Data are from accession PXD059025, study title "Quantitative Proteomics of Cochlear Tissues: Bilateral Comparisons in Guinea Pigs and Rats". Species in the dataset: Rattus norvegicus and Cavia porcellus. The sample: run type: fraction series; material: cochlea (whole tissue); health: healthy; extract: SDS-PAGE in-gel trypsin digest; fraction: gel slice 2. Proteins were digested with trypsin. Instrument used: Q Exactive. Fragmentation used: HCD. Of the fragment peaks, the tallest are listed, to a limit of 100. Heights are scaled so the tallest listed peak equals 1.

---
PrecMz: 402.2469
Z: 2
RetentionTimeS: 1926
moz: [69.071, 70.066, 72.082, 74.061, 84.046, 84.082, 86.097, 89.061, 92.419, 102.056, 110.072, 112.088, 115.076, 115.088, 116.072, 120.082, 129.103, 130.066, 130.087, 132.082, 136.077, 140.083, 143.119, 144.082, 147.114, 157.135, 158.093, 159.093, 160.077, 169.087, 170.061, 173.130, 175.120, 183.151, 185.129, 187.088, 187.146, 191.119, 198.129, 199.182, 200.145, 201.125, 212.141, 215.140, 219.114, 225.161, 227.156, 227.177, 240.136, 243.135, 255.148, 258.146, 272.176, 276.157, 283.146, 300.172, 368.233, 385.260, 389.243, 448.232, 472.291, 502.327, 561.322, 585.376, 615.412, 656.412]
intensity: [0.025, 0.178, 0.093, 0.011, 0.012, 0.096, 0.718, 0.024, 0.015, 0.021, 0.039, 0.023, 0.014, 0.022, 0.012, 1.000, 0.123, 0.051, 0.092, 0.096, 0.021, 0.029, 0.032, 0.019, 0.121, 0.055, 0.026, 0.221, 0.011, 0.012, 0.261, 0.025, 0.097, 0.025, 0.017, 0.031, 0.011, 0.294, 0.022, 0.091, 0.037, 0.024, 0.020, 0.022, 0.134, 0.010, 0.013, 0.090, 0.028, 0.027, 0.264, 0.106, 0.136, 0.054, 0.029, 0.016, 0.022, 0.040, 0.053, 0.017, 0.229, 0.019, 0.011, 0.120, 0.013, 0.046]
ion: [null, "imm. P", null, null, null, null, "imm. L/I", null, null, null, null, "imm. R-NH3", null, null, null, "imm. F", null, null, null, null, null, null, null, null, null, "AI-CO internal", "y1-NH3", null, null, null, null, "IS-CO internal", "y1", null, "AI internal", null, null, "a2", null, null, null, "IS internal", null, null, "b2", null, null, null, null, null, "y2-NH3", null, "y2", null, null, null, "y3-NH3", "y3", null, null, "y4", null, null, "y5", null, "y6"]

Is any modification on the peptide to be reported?
No, there is none to report.

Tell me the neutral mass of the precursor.
A neutral mass of 802.479 Da follows from (m/z − 1.00728) × 2.

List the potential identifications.
FAISLPR [near certain]

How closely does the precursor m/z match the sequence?
The m/z should be 402.2423 in theory, so the error is +11.3 ppm.

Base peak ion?
m/z 120.082 is imm. F: the immonium ion of phenylalanine.